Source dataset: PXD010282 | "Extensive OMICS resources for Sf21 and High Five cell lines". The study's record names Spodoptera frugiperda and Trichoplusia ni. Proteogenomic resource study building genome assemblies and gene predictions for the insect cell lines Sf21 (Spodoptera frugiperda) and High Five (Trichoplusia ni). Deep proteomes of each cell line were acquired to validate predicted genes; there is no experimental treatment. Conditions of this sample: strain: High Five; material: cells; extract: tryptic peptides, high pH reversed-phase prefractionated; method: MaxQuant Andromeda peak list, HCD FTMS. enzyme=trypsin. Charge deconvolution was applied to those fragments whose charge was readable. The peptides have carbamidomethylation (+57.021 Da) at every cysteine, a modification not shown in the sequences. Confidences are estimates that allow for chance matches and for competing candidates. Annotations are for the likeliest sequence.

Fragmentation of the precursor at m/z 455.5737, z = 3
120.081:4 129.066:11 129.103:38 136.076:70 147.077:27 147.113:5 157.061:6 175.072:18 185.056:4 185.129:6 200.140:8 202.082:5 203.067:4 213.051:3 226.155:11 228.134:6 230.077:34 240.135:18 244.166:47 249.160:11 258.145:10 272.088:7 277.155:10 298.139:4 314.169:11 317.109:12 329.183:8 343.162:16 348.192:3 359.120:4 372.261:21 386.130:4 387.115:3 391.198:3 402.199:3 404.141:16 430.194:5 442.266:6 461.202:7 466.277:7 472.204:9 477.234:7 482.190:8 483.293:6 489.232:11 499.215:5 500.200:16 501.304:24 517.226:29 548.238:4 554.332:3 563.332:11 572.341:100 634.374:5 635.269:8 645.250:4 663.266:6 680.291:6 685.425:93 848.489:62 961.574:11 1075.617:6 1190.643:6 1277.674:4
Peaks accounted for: {"y1-H2O": 129.10, "imm. Y": 136.08, "a2": 147.08, "y1": 147.11, "b2-H2O": 157.06, "b2": 175.07, "int(SD-H2O)": 185.06, "int(LA)": 185.13, "int(NL-CO)": 200.14, "int(DN-CO)": 202.08, "int(SD)": 203.07, "y2-H2O": 226.16, "int(NL)": 228.13, "int(DN)": 230.08, "int(EK-H2O)": 240.14, "y2": 244.17, "int(LY-CO)": 249.16, "int(EK)": 258.15, "b3-H2O": 272.09, "int(LY)": 277.16, "int(SDN)": 317.11, "int(AEK)": 329.18, "int(DNL)": 343.16, "int(YLA)": 348.19, "y3": 372.26, "b4-H2O": 386.13, "b4-NH3": 387.12, "int(NLY)": 391.20, "b4": 404.14, "int(SDNL)": 430.19, "int(LAEK)": 442.27, "int(YLAE)": 477.23, "y4-H2O": 483.29, "a5": 489.23, "b5-H2O": 499.22, "b5-NH3": 500.20, "y4": 501.30, "b5": 517.23, "y5-H2O": 554.33, "y5": 572.34, "b6-NH3": 663.27, "b6": 680.29, "y6": 685.43, "y7": 848.49, "y8": 961.57, "y9": 1075.62, "y10": 1190.64, "y11": 1277.67}
Peptide: SSDNLYLAEKPK
Confidence: 0.99
Close rivals: nothing close
Mods: none
Chemical formula: C60H97N15O21
Precursor mass error: +0.7 ppm
Matched intensity: 89%
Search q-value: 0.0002
Precursor neutral mass: 1363.699 Da
Order taken from the database: none